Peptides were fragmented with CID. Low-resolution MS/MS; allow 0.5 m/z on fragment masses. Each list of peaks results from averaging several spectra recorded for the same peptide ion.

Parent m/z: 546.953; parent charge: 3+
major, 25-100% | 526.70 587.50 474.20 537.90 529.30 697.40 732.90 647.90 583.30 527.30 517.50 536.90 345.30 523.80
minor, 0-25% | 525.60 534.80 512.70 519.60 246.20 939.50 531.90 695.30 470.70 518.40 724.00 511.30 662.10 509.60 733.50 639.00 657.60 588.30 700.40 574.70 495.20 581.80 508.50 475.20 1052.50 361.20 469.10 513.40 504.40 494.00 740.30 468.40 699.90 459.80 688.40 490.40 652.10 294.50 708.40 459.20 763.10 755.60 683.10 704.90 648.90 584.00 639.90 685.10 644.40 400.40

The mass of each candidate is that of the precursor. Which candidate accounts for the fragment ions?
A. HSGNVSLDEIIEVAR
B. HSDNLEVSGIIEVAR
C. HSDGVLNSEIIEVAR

Choice A, HSGNVSLDEIIEVAR.

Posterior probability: 99%
Identified fragments: y2 = 246.20, y3 = 345.30, y4 = 474.20, y4 iso1 = 475.20, b5 = 495.20, b10 2+ = 526.70, y9 2+ = 529.30, b11 2+ = 583.30, y5 = 587.50, b12 2+ = 647.90, b7 = 695.30, b13 2+ = 697.40, y6 = 700.40, b14 2+ = 732.90, b9 = 939.50, b10 = 1052.50